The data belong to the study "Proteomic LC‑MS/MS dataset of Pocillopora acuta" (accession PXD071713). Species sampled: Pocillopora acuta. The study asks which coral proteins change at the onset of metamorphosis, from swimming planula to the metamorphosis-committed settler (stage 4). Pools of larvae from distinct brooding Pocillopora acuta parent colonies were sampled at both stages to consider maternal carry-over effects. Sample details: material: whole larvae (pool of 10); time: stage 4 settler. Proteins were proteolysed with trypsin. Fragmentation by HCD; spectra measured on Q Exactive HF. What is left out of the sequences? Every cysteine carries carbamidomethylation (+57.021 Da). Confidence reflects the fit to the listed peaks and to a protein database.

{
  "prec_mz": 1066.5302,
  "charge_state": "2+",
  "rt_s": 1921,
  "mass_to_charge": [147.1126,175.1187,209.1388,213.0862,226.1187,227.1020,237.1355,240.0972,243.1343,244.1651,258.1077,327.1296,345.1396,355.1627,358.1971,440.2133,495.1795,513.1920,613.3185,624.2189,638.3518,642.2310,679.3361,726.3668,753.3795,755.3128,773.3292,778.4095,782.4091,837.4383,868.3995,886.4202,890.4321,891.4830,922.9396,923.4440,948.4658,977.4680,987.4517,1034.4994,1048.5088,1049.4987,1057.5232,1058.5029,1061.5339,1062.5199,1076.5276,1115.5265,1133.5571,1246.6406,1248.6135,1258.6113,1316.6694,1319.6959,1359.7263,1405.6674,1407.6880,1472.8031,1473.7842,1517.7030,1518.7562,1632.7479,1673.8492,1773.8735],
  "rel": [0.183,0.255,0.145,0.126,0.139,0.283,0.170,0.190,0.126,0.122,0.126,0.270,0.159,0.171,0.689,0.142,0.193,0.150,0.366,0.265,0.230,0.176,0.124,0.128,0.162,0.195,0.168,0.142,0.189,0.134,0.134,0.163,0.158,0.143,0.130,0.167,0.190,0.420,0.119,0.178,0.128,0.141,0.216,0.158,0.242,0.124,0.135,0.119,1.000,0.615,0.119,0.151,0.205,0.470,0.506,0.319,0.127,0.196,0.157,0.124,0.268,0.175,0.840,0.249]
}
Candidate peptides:
* EQDGTEILIGVSHDGVATYK (very strong)
Molecular formula: C92H146N24O34; Monoisotopic mass: 2131.0433 Da; Precursor mass error: +1.2 ppm; Share of listed intensity explained: 36%; Measured neutral mass: 2131.046 Da; Residues whose order the peaks leave open: E1-Q2, D3-E6, G15-Y19
Assignments: 147.11 is y1+, 240.10 is b2-H2O+, 258.11 is b2+, 345.14 is a3+, 513.19 is b5-H2O+, 638.35 is y6+, 642.23 is b6-H2O+, 753.38 is y7+, 755.31 is b7-H2O+, 773.33 is b7+, 868.40 is b8-H2O+, 886.42 is b8+, 890.43 is y8+, 977.47 is y9+, 1057.52 is precursor-H2O++, 1076.53 is y10+, 1133.56 is y11+, 1246.64 is y12+, 1359.73 is y13+, 1472.80 is y14+